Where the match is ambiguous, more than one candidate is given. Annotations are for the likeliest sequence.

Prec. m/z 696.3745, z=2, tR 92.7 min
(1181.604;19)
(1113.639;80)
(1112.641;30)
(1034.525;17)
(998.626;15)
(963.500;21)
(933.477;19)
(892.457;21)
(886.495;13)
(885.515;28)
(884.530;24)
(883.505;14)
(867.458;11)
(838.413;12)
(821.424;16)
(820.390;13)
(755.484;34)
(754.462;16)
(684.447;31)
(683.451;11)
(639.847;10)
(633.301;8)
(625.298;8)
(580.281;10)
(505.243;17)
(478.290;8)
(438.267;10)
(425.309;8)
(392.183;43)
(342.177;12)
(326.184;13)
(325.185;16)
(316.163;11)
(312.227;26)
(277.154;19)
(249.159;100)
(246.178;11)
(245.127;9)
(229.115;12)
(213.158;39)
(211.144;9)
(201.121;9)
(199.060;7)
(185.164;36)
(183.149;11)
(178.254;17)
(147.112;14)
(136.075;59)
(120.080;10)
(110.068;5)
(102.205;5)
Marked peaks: 580.281: y5, 821.424: y7 +QI, 892.457: y8 +A, 963.500: y9 +A, 1181.604: y11 +FA, 211.144: b2 +LP, 183.149: a2, 120.080: immonium F
Best match: LPFAAAQIGNSFR - probable, 90%
Elemental formula: C64H98N18O17
Error: -0.9 ppm
Intensity explained: 11%
Bond coverage: 5 of 12
Residues the ladder does not order: L1-P2, F3-A4, Q7-I8, G9-R13

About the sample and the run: Experimental condition: organism: Saccharomyces cerevisiae. The proteins had been digested by trypsin. Fragmentation by HCD.